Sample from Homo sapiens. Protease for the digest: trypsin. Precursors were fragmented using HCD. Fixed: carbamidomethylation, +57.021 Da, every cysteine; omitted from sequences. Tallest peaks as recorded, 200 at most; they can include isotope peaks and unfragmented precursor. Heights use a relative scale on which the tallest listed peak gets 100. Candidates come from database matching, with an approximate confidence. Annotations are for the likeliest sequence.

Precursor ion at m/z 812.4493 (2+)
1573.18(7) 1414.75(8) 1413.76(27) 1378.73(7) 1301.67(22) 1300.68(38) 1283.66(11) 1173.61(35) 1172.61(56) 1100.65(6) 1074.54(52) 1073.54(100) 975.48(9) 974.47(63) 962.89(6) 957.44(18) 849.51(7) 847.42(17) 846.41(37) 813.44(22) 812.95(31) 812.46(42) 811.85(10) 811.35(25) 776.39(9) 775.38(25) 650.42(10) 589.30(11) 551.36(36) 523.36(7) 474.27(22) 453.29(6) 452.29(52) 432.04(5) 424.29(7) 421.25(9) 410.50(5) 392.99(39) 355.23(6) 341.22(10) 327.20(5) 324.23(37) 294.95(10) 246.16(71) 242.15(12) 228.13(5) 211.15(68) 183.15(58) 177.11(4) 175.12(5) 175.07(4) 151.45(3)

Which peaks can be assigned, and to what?
175.12 y1 +R | 246.16 y2 +A | 474.27 y4 +LD | 589.30 y5 +D | 775.38 y6 +W | 846.41 y7 +A | 974.47 y8 +Q | 1073.54 y9 +V | 1172.61 y10 +V | 1300.68 y11 +Q | 1413.76 y12 +L | 211.15 b2 +PL | 324.23 b3 +L | 452.29 b4 +Q | 551.36 b5 +V | 650.42 b6 +V | 957.44 y8-NH3 | 183.15 a2 | 424.29 a4 | 523.36 a5 | 812.46 p(2+) | 228.13 int(QV) | 242.15 int(LQ) | 327.20 int(QVV) | 341.22 int(LQV) | 776.39 y6+i | 847.42 y7+i | 975.48 y8+i | 1074.54 y9+i | 1173.61 y10+i | 1301.67 y11+i

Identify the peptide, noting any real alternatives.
{"PLLQVVQAWDLDAR": "99%"}

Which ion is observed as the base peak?
m/z 1073.54, ion y9, the last 9 residues (VQAWDLDAR), charge 1+.

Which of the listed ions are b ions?
b2, b3, b4, b5 and b6.

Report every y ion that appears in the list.
y1, y2, y4, y5, y6, y7, y8, y9, y10, y11 and y12.